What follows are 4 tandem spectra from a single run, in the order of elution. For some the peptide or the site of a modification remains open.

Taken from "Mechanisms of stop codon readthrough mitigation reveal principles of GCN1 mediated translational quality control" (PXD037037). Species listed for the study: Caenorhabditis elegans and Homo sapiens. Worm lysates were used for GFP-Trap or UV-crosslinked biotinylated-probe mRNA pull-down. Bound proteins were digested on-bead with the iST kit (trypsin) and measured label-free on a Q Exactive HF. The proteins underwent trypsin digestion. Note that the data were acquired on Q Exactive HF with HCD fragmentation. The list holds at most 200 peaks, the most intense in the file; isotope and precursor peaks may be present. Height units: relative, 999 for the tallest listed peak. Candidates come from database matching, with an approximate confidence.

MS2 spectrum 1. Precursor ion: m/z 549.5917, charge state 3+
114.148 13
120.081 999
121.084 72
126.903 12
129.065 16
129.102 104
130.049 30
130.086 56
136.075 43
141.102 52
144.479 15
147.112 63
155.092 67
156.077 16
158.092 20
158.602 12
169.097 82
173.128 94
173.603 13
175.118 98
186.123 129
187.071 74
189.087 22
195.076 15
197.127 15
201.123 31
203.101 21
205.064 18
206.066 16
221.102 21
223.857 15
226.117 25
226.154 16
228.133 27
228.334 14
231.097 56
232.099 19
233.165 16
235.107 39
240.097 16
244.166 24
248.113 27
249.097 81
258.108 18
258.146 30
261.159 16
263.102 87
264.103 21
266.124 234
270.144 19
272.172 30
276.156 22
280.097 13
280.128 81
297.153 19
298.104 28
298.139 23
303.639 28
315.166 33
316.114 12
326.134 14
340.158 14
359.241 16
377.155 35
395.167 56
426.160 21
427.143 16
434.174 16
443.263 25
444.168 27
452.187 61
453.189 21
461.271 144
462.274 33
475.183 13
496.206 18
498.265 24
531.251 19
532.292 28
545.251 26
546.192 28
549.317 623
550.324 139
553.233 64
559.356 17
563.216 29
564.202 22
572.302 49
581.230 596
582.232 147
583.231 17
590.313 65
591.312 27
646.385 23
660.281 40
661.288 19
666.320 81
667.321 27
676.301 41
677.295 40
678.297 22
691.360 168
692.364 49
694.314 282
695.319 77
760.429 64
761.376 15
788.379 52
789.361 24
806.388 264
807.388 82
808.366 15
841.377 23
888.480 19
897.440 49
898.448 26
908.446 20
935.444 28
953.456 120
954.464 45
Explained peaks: [(147.112, "y1 +K"), (276.156, "y2 +E"), (461.271, "y3 +K[Carbamidomethyl]"), (590.313, "y4 +E"), (691.360, "y5 +T"), (806.388, "y6 +D"), (953.456, "y7 +F"), (266.124, "b2 +HQ"), (395.167, "b3 +E"), (452.187, "b4 +G"), (581.230, "b5 +E"), (694.314, "b6 +I"), (841.377, "b7 +F"), (129.102, "y1-H2O"), (130.086, "y1-NH3"), (258.146, "y2-H2O"), (443.263, "y3-H2O"), (572.302, "y4-H2O"), (788.379, "y6-H2O"), (789.361, "y6-NH3"), (935.444, "y7-H2O"), (248.113, "b2-H2O"), (249.097, "b2-NH3"), (377.155, "b3-H2O"), (434.174, "b4-H2O"), (563.216, "b5-H2O"), (564.202, "b5-NH3"), (676.301, "b6-H2O"), (553.233, "a5"), (666.320, "a6"), (187.071, "EG internal"), (203.101, "TE-CO internal"), (231.097, "TE internal"), (233.165, "IF-CO internal"), (235.107, "FD-CO internal"), (240.097, "QE-H2O internal"), (258.108, "QE internal"), (261.159, "IF internal"), (263.102, "FD internal"), (297.153, "EK[Carbamidomethyl]-H2O internal"), (298.104, "EGE-H2O internal"), (315.166, "EK[Carbamidomethyl] internal"), (316.114, "EGE internal"), (120.081, "F immonium"), (121.084, "F immonium+i"), (232.099, "TE internal+i"), (264.103, "FD internal+i"), (453.189, "b4+i"), (462.274, "y3+i"), (582.232, "b5+i"), (583.231, "b5+2i"), (591.312, "y4+i"), (667.321, "a6+i"), (692.364, "y5+i"), (695.319, "b6+i"), (807.388, "y6+i"), (954.464, "y7+i")]
Peptide: HQEGEIFDTEK[Carbamidomethyl]EK 75%

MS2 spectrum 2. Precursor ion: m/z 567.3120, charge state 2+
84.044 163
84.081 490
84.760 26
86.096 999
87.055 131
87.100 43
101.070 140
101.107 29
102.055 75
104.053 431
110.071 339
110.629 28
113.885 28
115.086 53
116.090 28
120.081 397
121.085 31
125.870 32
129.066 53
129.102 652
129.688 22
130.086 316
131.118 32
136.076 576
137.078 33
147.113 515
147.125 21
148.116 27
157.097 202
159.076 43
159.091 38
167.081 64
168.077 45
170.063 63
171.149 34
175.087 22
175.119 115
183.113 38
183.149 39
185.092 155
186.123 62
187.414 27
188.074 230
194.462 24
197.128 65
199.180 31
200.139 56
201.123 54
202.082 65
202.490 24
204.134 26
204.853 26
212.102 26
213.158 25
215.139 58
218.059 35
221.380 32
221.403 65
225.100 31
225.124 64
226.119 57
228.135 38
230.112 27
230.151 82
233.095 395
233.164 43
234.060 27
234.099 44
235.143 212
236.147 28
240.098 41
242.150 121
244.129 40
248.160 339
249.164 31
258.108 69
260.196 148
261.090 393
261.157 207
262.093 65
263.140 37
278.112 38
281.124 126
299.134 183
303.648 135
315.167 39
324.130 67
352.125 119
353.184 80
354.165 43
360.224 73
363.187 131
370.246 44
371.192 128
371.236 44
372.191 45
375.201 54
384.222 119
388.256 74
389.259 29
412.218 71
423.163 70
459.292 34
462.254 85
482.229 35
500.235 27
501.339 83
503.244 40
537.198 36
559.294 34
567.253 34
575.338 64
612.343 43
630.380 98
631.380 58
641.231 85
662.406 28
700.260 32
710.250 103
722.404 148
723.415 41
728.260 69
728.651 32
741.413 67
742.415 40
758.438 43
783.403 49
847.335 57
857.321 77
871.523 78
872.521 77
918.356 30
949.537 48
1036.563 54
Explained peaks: [(147.113, "y1 +K"), (248.160, "y2 +T"), (363.187, "y3 +D"), (462.254, "y4 +V"), (575.338, "y5 +L"), (722.404, "y6 +F"), (949.537, "y8 +NI"), (1036.563, "y9 +S"), (185.092, "b2 +PS"), (299.134, "b3 +N"), (412.218, "b4 +I"), (129.102, "y1-H2O"), (130.086, "y1-NH3"), (230.151, "y2-H2O"), (167.081, "b2-H2O"), (281.124, "b3-H2O"), (157.097, "a2"), (384.222, "a4"), (315.167, "SNI internal"), (360.224, "FLV internal"), (375.201, "NIF internal"), (84.081, "K-NH3 immonium"), (86.096, "L/I immonium"), (87.055, "N immonium"), (101.107, "K immonium"), (120.081, "F immonium"), (87.100, "L/I immonium+i"), (121.085, "F immonium+i"), (148.116, "y1+i"), (249.164, "y2+i")]
Peptide: PSNIFLVDTK 99%
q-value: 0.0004
Order not shown by the fragments: none

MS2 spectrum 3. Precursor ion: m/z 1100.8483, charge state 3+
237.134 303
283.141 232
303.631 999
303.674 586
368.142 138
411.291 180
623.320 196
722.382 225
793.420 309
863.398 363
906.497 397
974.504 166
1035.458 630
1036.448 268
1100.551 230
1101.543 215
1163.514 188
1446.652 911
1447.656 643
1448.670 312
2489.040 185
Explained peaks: [(863.398, "y7"), (1035.458, "y9 +GD"), (1163.514, "y10 +Q"), (1446.652, "y12 +PW"), (237.134, "b2 +VH"), (623.320, "b6"), (722.382, "b7 +V"), (793.420, "b8 +A"), (906.497, "b9 +L"), (2489.040, "y22-NH3"), (1447.656, "y12+i"), (1448.670, "y12+2i")]
Peptide: VHLDSAVALAAESPVNMM[Oxidation]PWQGDTNNMIDR at M+2 45%; or VHLDSAVALAAESPVNM[Oxidation]MPWQGDTNNMIDR at M+2 40%

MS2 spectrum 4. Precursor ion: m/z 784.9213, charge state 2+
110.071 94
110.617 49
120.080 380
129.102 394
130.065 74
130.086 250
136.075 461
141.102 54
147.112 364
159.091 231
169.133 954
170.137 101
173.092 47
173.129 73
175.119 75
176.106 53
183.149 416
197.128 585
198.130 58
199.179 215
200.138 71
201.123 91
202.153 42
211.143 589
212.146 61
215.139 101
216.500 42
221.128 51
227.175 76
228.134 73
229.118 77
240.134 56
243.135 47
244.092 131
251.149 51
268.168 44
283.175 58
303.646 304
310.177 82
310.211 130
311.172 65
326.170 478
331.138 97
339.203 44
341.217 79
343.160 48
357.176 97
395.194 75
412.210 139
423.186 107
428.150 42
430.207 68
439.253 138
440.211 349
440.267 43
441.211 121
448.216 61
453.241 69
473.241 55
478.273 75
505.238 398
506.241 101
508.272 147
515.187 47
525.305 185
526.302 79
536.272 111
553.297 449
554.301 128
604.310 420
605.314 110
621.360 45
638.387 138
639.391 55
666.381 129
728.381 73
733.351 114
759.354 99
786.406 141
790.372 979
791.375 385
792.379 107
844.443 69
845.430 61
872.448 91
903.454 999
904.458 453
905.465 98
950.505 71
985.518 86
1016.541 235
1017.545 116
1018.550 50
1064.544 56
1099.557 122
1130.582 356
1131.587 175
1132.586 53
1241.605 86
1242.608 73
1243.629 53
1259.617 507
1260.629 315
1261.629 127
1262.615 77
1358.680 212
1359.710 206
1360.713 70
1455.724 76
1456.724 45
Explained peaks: [(147.112, "y1 +K"), (448.216, "y4 +D[Dehydrated]GF"), (505.238, "y5 +G"), (604.310, "y6 +V"), (733.351, "y7 +E"), (790.372, "y8 +G"), (903.454, "y9 +L"), (1016.541, "y10 +I"), (1130.582, "y11 +N"), (1259.617, "y12 +E"), (1358.680, "y13 +V"), (728.381, "y14(2+) +P"), (211.143, "b2 +IP"), (310.211, "b3 +V"), (439.253, "b4 +E"), (553.297, "b5 +N"), (666.381, "b6 +I"), (129.102, "y1-H2O"), (130.086, "y1-NH3"), (430.207, "y4-H2O"), (1241.605, "y12-H2O"), (536.272, "b5-NH3"), (183.149, "a2"), (525.305, "a5"), (638.387, "a6"), (169.133, "PV-CO internal"), (197.128, "PV internal"), (199.179, "IL-CO internal"), (200.138, "NI-CO internal"), (201.123, "VE-CO internal"), (227.175, "IL internal"), (228.134, "NI internal"), (229.118, "VE internal"), (244.092, "EN internal"), (326.170, "PVE internal"), (341.217, "NIL internal"), (343.160, "VEN internal"), (357.176, "ENI internal"), (440.211, "PVEN internal"), (120.080, "F immonium"), (170.137, "PV-CO internal+i"), (198.130, "PV internal+i"), (212.146, "b2+i"), (441.211, "PVEN internal+i"), (506.241, "y5+i"), (554.301, "b5+i"), (605.314, "y6+i"), (639.391, "a6+i"), (791.375, "y8+i"), (792.379, "y8+2i"), (904.458, "y9+i"), (905.465, "y9+2i"), (1017.545, "y10+i"), (1018.550, "y10+2i"), (1131.587, "y11+i"), (1132.586, "y11+2i"), (1242.608, "y12-H2O+i"), (1260.629, "y12+i"), (1261.629, "y12+2i")]
Peptide: IPVENILGEVGD[Dehydrated]GFK 85%
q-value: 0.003
Order not shown by the fragments: D12-F14